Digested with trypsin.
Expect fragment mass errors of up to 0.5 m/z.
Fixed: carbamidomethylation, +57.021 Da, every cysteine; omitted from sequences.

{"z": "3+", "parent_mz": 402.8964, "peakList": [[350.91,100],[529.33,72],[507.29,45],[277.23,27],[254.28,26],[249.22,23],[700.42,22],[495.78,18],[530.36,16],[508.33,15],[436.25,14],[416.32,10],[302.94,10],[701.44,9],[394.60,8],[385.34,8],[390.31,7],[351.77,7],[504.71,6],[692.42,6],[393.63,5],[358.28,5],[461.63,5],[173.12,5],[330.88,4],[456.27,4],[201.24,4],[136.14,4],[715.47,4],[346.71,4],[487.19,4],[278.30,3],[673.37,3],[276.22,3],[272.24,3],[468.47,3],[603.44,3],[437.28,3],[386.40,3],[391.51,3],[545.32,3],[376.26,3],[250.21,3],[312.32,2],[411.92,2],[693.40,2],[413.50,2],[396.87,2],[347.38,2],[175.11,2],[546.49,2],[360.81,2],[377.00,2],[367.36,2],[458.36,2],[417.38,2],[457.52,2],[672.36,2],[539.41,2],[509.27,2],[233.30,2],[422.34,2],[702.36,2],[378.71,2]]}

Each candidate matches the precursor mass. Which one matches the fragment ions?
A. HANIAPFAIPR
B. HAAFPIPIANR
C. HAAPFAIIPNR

A, sequence HANIAPFAIPR.

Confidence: 99%
Peaks accounted for: 175.11 y1, 254.28 b5^2+, 272.24 y2, 302.94 b6^2+, 350.91 y6^2+, 385.34 y3, 436.25 b4, 437.28 b4 M+1, 456.27 y4, 507.29 b5, 508.33 b5 M+1, 603.44 y5, 700.42 y6, 701.44 y6 M+1